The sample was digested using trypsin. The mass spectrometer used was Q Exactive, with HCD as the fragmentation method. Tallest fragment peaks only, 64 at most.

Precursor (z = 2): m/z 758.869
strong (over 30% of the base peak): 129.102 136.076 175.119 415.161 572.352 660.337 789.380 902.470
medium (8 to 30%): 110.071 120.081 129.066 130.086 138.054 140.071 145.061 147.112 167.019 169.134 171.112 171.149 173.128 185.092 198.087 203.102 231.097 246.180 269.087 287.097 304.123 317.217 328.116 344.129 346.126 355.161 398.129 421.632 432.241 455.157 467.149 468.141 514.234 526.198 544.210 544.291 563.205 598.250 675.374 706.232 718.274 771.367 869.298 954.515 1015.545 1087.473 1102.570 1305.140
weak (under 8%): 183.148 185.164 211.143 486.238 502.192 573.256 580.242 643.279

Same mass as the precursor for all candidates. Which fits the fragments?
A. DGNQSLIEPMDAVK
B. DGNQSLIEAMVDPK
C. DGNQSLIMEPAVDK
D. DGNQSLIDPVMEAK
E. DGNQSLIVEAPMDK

Answer: A
Number of matched b and y ions: 12 for A, 9 for B, 9 for C, 8 for D and 8 for E.

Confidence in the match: high, 99%
Peak annotations: 147.112 is y1 +K | 246.180 is y2 +V | 317.217 is y3 +A | 432.241 is y4 +D | 660.337 is y6 +PM | 789.380 is y7 +E | 902.470 is y8 +I | 1015.545 is y9 +L | 1102.570 is y10 +S | 287.097 is b3 +DGN | 415.161 is b4 +Q | 502.192 is b5 +S | 129.102 is y1-H2O | 130.086 is y1-NH3 | 771.367 is y7-H2O | 269.087 is b3-H2O | 398.129 is b4-NH3 | 598.250 is b6-NH3 | 145.061 is a2 | 171.112 is int AV | 344.129 is int PMD | 514.234 is int PMDAV